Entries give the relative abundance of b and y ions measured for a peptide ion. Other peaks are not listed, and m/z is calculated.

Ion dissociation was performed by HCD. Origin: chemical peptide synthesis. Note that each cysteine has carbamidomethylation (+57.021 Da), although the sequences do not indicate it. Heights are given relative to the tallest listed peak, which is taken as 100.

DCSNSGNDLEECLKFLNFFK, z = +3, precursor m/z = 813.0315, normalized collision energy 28
147.1128	36% <y1>
276.0649	55% <b2>
294.1812	16% <y2>
363.0969	15% <b3>
555.2925	13% <y4>
673.3523	10% <y10^2>
737.8736	25% <y11^2>
794.4156	64% <y12^2>
815.4450	15% <y6>
851.9291	16% <y13^2>
908.9506	19% <y14^2>
937.4613	100% <y15^2>
980.9773	83% <y16^2>
1037.9988	76% <y17^2>
1081.5148	100% <y18^2>

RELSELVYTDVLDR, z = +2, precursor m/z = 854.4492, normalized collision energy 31
175.1190	92% <y1>
286.1510	3% <b2>
290.1459	3% <y2>
399.2350	3% <b3>
414.2347	2% <b7^2>
486.2671	2% <b4>
502.2984	100% <y4>
615.3097	13% <b5>
617.3253	2% <y5>
728.3937	8% <b6>
827.4622	20% <b7>
881.4363	9% <y7>
980.5048	8% <y8>
990.5255	8% <b8>
1093.5887	17% <y9>
1206.6001	84% <b10>
1305.6685	3% <b11>
1422.7474	7% <y12>
1533.7795	36% <b13>
1551.7900	11% <y13>

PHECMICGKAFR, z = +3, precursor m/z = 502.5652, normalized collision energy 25
175.1190	4% <y1>
235.1190	57% <b2>
261.1634	1% <y4^2>
262.5997	1% <b4^2>
289.6741	5% <y5^2>
322.1874	3% <y2>
328.1200	3% <b5^2>
364.1616	7% <b3>
369.6894	16% <y6^2>
384.6620	2% <b6^2>
393.2245	17% <y3>
426.2314	6% <y7^2>
464.6773	1% <b7^2>
491.7517	4% <y8^2>
521.3195	4% <y4>
524.1922	9% <b4>
571.7670	27% <y9^2>
578.3409	31% <y5>
592.7541	2% <b10^2>
636.2883	100% <y10^2>
655.2327	23% <b5>
666.2883	1% <b11^2>
704.8177	40% <y11^2>
738.3716	34% <y6>
768.3168	14% <b6>
851.4556	5% <y7>
928.3474	2% <b7>
982.4961	2% <y8>
985.3688	1% <b8>
1142.5267	1% <y9>

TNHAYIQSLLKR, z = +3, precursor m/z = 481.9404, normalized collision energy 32
175.1190	36% <y1>
208.6526	4% <y3^2>
216.0979	14% <b2>
265.1947	6% <y4^2>
294.1323	3% <b5^2>
303.2139	19% <y2>
308.7107	14% <y5^2>
350.6743	5% <b6^2>
353.1568	20% <b3>
372.7400	6% <y6^2>
414.7036	6% <b7^2>
416.2980	63% <y3>
424.1939	24% <b4>
429.2820	15% <y7^2>
458.2196	7% <b8^2>
510.8137	12% <y8^2>
529.3820	33% <y4>
546.3322	21% <y9^2>
587.2573	56% <b5>
614.8617	39% <y10^2>
616.4141	100% <y5>
700.3413	22% <b6>
744.4727	32% <y6>
828.3999	6% <b7>
857.5567	5% <y7>
915.4319	5% <b8>
1020.6201	7% <y8>
1091.6571	3% <y9>

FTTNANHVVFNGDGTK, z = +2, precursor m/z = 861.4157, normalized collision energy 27
147.1128	24% <y1>
249.1234	17% <b2>
305.1819	68% <y3>
420.2089	14% <y4>
477.2303	28% <y5>
535.2511	23% <b5>
591.2733	38% <y6>
629.8124	12% <y12^2>
686.8339	34% <y13^2>
737.3577	100% <y14^2>
738.3417	75% <y7>
786.3529	47% <b7>
787.8815	44% <y15^2>
837.4101	87% <y8>
885.4213	58% <b8>
936.4785	61% <y9>
984.4897	39% <b9>
1073.5375	62% <y10>
1131.5582	22% <b10>
1187.5803	41% <y11>
1245.6011	11% <b11>
1258.6174	22% <y12>
1372.6604	17% <y13>
1417.6495	49% <b13>
1473.7081	14% <y14>
1474.6710	15% <b14>
1575.7186	11% <b15>